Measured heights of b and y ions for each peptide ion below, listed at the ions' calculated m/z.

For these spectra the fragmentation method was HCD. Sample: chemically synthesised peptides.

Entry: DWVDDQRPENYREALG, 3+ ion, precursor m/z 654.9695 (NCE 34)
189.12 4 y2
302.11 41 b2
401.18 2 b3
524.76 1 y9²⁺
545.30 2 y5
602.81 5 y10²⁺
666.84 91 y11²⁺
708.37 2 y6
724.35 29 y12²⁺
781.86 72 y13²⁺
822.41 6 y7
831.40 100 y14²⁺
1048.51 12 y9

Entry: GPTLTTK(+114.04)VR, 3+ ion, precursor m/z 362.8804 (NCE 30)
137.60 1 y2²⁺
155.08 53 b2
175.12 43 y1
256.13 35 b3
258.67 2 y3²⁺
274.19 100 y2
309.19 8 y4²⁺
359.71 5 y5²⁺
369.21 4 b4
416.26 4 y6²⁺
470.26 2 b5
516.33 54 y3
617.37 58 y4
718.42 92 y5
831.50 5 y6
932.55 1 y7

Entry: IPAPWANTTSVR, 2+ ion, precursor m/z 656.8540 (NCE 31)
175.12 4 y1
211.14 19 b2
282.18 10 b3
361.22 2 y3
379.23 1 b4
462.27 3 y4
467.74 2 y8²⁺
516.27 100 y9²⁺
551.79 11 y10²⁺
563.31 3 y5
600.31 18 y11²⁺
677.36 11 y6
748.39 26 y7
934.47 16 y8
1031.53 47 y9
1102.56 23 y10
1199.62 7 y11

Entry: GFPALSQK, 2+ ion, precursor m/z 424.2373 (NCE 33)
147.11 23 y1
205.10 7 b2
275.17 11 y2
302.15 2 b3
322.19 100 y6²⁺
362.20 42 y3
475.29 44 y4
546.32 71 y5
643.38 75 y6

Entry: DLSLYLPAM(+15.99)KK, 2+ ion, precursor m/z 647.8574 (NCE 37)
147.11 3 y1
229.12 59 b2
275.21 9 y2
295.67 4 y5²⁺
316.15 41 b3
352.21 1 y6²⁺
422.24 13 y3
429.23 7 b4
433.74 2 y7²⁺
490.29 1 y8²⁺
493.28 6 y4
533.80 1 y9²⁺
590.33 100 y5
592.30 5 b5
703.42 26 y6
866.48 21 y7
979.56 5 y8
1066.60 6 y9

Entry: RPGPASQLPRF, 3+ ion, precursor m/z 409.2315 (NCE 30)
166.09 29 y1
204.62 4 b4²⁺
210.12 9 y3²⁺
240.14 8 b5²⁺
254.16 38 b2
266.67 2 y4²⁺
283.66 6 b6²⁺
311.18 38 b3
322.19 7 y2
347.69 4 b7²⁺
404.23 3 b8²⁺
419.24 100 y3
479.27 34 b5
532.32 39 y4
566.30 13 b6
660.38 15 y5
694.36 38 b7
747.41 8 y6
818.45 4 y7

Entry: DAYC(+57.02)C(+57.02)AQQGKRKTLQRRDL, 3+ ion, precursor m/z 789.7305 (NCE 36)
187.07 48 b2
350.13 55 b3
403.23 15 y3
510.17 12 b4
515.31 15 y8²⁺
749.95 24 y12²⁺
813.98 24 y13²⁺
849.50 27 y14²⁺
929.51 100 y15²⁺
1009.53 97 y16²⁺
1091.06 30 y17²⁺

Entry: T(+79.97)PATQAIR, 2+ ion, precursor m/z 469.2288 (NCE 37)
175.12 22 y1
279.07 1 b2
288.20 4 y2
359.24 10 y3
378.72 9 y7²⁺
487.30 17 y4
588.35 100 y5
659.38 55 y6
756.44 44 y7

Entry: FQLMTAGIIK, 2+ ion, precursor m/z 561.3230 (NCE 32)
147.11 7 y1
260.20 12 y2
276.13 87 b2
367.22 1 y7²⁺
373.28 3 y3
389.22 13 b3
430.30 10 y4
501.34 11 y5
602.39 27 y6
733.43 47 y7
846.51 100 y8
974.57 4 y9

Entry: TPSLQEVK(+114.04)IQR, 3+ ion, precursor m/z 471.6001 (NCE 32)
175.12 26 y1
199.11 17 b2
208.63 4 y3²⁺
303.18 56 y2
329.70 10 y4²⁺
379.24 8 y5²⁺
399.22 10 b4
416.26 100 y3
507.79 4 y7²⁺
527.28 20 b5
564.33 3 y8²⁺
607.85 4 y9²⁺
656.33 29 b6
658.40 88 y4
755.39 10 b7
757.47 24 y5
886.51 23 y6
997.53 7 b8
1014.57 15 y7
1127.65 4 y8
1214.69 3 y9